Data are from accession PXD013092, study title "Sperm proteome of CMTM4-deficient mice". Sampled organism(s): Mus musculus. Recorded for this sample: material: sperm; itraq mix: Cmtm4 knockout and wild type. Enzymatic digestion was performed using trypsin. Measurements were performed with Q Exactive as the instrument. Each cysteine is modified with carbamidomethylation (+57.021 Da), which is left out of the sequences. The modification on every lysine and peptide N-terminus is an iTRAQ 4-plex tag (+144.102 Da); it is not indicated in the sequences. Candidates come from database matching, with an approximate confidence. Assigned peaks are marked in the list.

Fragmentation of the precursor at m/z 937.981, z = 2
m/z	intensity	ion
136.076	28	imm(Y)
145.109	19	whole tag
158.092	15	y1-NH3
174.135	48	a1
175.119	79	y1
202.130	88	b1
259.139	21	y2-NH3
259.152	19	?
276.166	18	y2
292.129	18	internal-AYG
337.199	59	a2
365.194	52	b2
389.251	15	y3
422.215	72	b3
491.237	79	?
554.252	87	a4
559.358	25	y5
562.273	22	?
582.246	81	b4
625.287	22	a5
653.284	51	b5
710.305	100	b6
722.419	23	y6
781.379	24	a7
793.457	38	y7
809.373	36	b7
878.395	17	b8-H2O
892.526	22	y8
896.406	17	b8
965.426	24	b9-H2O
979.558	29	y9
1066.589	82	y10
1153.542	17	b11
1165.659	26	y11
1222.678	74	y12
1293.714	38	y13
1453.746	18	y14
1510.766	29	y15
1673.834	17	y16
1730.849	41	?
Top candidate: GYGCAGVSSVAYGLLTR, probability 0.99
Modified residues: only the fixed ones | Cleavages seen: 15 of 16 | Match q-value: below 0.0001 | Protein: Glutaryl-CoA dehydrogenase, mitochondrial (Gcdh, Q60759) | Measured neutral mass: 1873.947 Da